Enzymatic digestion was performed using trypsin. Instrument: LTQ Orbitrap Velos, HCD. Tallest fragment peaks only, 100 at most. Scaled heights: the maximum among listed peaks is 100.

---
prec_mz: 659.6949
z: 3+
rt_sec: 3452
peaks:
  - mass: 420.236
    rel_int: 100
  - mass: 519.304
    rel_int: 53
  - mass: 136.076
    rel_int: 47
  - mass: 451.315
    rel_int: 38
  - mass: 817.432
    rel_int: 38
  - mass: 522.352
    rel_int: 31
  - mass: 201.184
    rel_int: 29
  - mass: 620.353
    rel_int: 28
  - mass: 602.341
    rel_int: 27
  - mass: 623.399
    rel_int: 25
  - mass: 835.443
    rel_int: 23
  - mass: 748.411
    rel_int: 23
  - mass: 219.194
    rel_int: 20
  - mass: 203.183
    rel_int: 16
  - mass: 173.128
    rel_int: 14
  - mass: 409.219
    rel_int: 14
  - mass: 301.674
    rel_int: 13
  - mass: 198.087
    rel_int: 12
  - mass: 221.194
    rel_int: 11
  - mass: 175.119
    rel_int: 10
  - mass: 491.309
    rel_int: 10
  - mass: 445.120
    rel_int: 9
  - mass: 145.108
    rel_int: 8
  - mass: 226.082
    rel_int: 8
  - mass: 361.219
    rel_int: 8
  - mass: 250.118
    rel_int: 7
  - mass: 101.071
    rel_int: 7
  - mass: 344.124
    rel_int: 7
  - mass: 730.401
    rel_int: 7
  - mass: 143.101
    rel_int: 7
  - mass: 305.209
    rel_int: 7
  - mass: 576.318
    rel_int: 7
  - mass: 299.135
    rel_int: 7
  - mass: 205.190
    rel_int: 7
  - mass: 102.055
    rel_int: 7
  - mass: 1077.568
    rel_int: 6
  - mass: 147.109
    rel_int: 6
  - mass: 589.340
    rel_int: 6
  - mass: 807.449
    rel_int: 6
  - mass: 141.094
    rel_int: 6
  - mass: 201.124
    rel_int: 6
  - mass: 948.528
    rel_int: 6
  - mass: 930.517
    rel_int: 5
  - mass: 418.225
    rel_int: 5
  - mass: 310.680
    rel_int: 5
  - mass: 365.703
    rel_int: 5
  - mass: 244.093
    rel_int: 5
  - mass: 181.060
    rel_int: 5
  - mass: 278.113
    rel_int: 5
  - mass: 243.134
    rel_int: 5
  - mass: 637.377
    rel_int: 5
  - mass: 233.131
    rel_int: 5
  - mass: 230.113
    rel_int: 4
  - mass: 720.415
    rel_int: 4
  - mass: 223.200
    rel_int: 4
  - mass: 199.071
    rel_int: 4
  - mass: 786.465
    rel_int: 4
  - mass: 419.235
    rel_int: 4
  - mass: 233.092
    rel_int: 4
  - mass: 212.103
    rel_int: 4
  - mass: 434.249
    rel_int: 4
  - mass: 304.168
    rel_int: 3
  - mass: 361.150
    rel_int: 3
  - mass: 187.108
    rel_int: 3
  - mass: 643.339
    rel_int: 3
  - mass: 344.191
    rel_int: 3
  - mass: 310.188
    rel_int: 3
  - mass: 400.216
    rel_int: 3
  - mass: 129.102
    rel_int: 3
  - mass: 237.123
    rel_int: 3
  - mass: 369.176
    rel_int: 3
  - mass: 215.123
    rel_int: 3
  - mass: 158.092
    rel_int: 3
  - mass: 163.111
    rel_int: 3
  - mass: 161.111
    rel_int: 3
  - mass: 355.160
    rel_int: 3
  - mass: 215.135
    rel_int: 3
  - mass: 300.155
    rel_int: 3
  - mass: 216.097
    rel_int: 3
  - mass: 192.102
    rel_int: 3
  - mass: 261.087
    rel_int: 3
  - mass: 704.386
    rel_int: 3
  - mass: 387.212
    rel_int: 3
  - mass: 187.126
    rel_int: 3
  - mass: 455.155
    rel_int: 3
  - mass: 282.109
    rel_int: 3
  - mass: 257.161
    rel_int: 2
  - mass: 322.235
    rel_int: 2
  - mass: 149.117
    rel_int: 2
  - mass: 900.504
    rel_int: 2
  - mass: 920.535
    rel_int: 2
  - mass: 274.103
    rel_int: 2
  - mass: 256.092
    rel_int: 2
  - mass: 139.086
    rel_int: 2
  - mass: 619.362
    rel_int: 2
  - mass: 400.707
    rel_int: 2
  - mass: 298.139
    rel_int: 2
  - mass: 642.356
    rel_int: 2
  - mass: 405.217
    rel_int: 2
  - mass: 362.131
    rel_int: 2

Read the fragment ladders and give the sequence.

Precursor m/z 659.6949 at 3+ works out to 1976.063 Da neutral mass.

y series, C-terminal residue first, counted from water plus a proton (19.018):
y1 451.315: +432.297 = K(+304.21)
y2 522.352: +71.037 = A
y3 623.399: +101.047 = T
y4 786.465: +163.066 = Y
y5 900.504: +114.039 = N
Taking the last y ion from MH+ leaves 1076.57 = a gap, left open

For the b series, read from the N-terminus and start from a proton (1.007):
b1 420.236: +419.229 = D with the terminal +304.21
b2 519.304: +99.068 = V
b3 620.353: +101.049 = T
b4 748.411: +128.058 = Q
b5 835.443: +87.032 = S
b6 948.528: +113.085 = L/I
b7 1077.568: +129.040 = E

Record: peptide [iTRAQ8plex]-DVTQSLENYTAK[iTRAQ8plex], matched; mass 1976.068 Da, calculated. Caveat: nothing in these steps tells L from I.

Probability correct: 0.99
Labelled peaks:
b1: 420.236
b2: 519.304
imm(Y): 136.076
y1: 451.315
b5-H2O: 817.432
y2: 522.352
b3: 620.353
b3-H2O: 602.341
y3: 623.399
b5: 835.443
b4: 748.411
int. VT-CO: 173.128
int. QS-H2O: 198.087
a2: 491.309
int. EN-H2O: 226.082
int. NY-CO: 250.118
imm(Q): 101.071
b4-H2O: 730.401
whole tag: 305.209
imm(E): 102.055
b7: 1077.568
a5: 807.449
int. VT: 201.124
b6: 948.528
b6-H2O: 930.517
int. EN: 244.093
int. NY: 278.113
int. LE: 243.134
int. TQ: 230.113
a4: 720.415
y4: 786.465
int. TQ-H2O: 212.103
int. LE-CO: 215.135
int. QS: 216.097
y5: 900.504
a6: 920.535